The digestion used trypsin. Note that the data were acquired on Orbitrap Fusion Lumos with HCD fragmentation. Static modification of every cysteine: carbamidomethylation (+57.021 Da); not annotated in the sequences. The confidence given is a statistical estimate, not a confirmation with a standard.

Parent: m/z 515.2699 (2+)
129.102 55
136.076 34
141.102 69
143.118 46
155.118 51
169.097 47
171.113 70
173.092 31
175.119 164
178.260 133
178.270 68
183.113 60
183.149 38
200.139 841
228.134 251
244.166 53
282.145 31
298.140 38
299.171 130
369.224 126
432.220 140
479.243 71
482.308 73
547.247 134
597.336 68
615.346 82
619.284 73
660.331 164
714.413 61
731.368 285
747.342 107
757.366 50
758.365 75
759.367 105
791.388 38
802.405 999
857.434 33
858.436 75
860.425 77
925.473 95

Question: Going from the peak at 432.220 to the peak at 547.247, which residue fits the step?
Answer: The peaks are 115.027 apart, matching aspartate (D) with residue mass 115.027.

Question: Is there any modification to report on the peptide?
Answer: No, none to report.

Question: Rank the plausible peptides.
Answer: NIAALDAADR (high, 99%)

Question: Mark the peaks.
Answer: 175.119: y1, 200.139: a2, 228.134: b2, 282.145: b3-NH3, 299.171: b3, 432.220: y4, 547.247: y5, 660.331: y6, 731.368: y7, 802.405: y8

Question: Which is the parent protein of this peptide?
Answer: CDP-diacylglycerol--inositol 3-phosphatidyltransferase (CDIPT, A0A2I3MT01, Papio anubis), residues 262 to 271.